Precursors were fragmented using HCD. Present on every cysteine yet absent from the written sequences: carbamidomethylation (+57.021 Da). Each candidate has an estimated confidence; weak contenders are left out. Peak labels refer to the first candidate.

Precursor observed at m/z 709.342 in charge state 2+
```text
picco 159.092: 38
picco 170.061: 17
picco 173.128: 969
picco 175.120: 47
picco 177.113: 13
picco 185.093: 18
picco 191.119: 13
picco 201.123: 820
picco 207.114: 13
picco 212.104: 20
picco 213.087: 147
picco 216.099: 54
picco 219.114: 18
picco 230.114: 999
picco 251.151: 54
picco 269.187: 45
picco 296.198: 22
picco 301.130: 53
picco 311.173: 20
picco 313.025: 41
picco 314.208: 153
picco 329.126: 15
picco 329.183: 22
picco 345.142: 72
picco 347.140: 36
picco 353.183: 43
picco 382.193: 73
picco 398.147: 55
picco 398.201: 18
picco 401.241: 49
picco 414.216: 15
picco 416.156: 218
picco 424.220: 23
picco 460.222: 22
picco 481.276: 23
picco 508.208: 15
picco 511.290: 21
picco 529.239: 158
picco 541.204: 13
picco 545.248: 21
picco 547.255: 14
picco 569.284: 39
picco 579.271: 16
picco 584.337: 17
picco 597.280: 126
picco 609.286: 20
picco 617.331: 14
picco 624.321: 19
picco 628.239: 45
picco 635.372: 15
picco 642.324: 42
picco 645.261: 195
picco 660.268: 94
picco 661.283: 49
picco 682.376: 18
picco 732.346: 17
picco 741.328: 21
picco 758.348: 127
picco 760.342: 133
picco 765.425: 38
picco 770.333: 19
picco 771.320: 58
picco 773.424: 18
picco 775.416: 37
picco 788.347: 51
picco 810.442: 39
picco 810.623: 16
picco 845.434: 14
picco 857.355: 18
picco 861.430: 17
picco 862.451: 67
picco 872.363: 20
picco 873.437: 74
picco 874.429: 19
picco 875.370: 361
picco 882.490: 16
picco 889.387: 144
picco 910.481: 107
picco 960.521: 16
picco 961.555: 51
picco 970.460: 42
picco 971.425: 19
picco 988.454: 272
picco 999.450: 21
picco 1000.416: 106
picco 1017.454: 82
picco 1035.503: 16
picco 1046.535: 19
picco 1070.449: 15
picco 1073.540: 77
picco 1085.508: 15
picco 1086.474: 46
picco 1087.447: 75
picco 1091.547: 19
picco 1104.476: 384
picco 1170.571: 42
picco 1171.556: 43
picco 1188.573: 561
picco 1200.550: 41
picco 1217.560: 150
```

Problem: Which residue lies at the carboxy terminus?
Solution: It is asparagine (N).

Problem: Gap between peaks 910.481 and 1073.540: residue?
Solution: The gap amounts to 163.059; the matching residue is tyrosine (Y) at residue mass 163.063.

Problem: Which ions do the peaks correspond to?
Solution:
230.114: y2
345.142: y3
508.208: y4
645.261: y5
758.348: y6
889.387: y7
1017.454: y8
1104.476: y9
1217.560: y10
609.286: y10++
201.123: b2
314.208: b3
401.241: b4
773.424: b7
910.481: b8
1073.540: b9
1188.573: b10
212.104: y2-H2O
213.087: y2-NH3
628.239: y5-NH3
741.328: y6-NH3
872.363: y7-NH3
1000.416: y8-NH3
1086.474: y9-H2O
1087.447: y9-NH3
1200.550: y10-NH3
296.198: b3-H2O
511.290: b5-H2O
642.324: b6-H2O
1170.571: b10-H2O
1171.556: b10-NH3
173.128: a2
882.490: a8
216.099: internal SQ
251.151: internal LH
301.130: internal HY
311.173: internal LSQ-H2O
329.126: internal SQM-H2O
329.183: internal LSQ
347.140: internal SQM
382.193: internal MLH
414.216: internal LHY
416.156: internal HYD
460.222: internal LSQM
529.239: internal LHYD

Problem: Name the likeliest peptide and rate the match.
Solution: SLLSQMLHYDPN
Probability: 0.99

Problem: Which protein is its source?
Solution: Cyclin-dependent kinase 2 (CDK2, P24941), residues 261 to 272.

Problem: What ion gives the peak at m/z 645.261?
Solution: You are looking at y5 at m/z 645.261, which corresponds to the last 5 residues (HYDPN), charge 1+.

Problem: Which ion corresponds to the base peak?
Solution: Assignment for m/z 230.114: y2, i.e. the last 2 residues (PN), charge 1+.